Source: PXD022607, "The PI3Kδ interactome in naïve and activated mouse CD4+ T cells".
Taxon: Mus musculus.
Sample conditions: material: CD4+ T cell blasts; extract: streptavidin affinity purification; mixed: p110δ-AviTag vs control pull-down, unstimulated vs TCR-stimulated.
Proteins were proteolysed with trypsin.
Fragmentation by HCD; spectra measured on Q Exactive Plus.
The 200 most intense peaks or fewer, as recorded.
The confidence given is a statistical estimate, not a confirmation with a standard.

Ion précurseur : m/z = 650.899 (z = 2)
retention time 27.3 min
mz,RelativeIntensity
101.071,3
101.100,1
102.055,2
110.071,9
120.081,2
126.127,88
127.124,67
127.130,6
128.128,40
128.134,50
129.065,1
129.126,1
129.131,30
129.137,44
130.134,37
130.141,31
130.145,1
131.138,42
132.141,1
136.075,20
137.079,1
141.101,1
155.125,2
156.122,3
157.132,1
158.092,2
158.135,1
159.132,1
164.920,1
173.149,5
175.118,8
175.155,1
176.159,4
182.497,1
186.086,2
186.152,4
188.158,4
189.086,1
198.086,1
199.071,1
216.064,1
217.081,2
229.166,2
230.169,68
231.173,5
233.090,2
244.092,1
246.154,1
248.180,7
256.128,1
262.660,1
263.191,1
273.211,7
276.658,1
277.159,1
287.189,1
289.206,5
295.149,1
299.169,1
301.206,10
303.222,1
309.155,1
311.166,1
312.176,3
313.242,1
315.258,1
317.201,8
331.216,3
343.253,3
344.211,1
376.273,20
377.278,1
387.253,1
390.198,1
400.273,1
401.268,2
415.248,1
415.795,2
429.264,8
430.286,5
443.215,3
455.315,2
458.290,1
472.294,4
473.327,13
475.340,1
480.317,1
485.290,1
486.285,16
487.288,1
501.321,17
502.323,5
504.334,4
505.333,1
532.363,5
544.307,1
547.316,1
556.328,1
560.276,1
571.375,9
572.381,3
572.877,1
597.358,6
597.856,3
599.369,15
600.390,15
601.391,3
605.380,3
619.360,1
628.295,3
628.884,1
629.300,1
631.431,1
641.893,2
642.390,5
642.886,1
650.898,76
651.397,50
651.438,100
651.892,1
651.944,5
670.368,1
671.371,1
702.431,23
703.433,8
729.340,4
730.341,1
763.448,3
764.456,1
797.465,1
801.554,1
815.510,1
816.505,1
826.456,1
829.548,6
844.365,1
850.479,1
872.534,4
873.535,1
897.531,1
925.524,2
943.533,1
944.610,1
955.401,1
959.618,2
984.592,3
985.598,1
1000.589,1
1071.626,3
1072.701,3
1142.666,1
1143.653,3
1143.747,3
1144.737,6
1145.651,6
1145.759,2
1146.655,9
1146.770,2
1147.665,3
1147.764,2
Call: [TMT6plex]-AQGLPTQK[TMT6plex] (99%)
Modified residues: a TMT 6/10/11-plex tag on the N-terminus and a TMT 6/10/11-plex tag on K8
Calculated monoisotopic mass: 1299.7916 Da
Explained intensity: 66%
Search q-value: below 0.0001
Protein match: Nucleolar and coiled-body phosphoprotein 1 (Nolc1, E9Q5C9)
Observed mass: 1299.783 Da
Order not shown by the fragments: none
Assignments: [(101.071, "imm(Q)"), (126.127, "reporter ion"), (127.124, "reporter ion"), (127.130, "reporter ion"), (128.128, "reporter ion"), (128.134, "reporter ion"), (129.126, "reporter ion"), (129.131, "reporter ion"), (129.137, "reporter ion"), (130.134, "reporter ion"), (130.141, "reporter ion"), (130.145, "reporter ion"), (131.138, "reporter ion"), (132.141, "reporter ion M+1"), (230.169, "intact tag"), (231.173, "intact tag M+1"), (273.211, "a1"), (299.169, "int. QGL"), (301.206, "b1"), (376.273, "y1"), (377.278, "y1 M+1"), (401.268, "a2"), (429.264, "b2"), (458.290, "a3"), (486.285, "b3"), (487.288, "b3 M+1"), (504.334, "y2"), (505.333, "y2 M+1"), (571.375, "a4"), (572.381, "a4 M+1"), (599.369, "b4"), (605.380, "y3"), (641.893, "precursor-H2O++"), (642.390, "precursor-NH3++"), (642.886, "precursor-NH3++ M+1"), (650.898, "precursor++"), (651.397, "precursor++ M+1"), (702.431, "y4"), (703.433, "y4 M+1"), (797.465, "b6"), (815.510, "y5"), (872.534, "y6"), (873.535, "y6 M+1"), (897.531, "a7"), (925.524, "b7"), (1000.589, "y7")]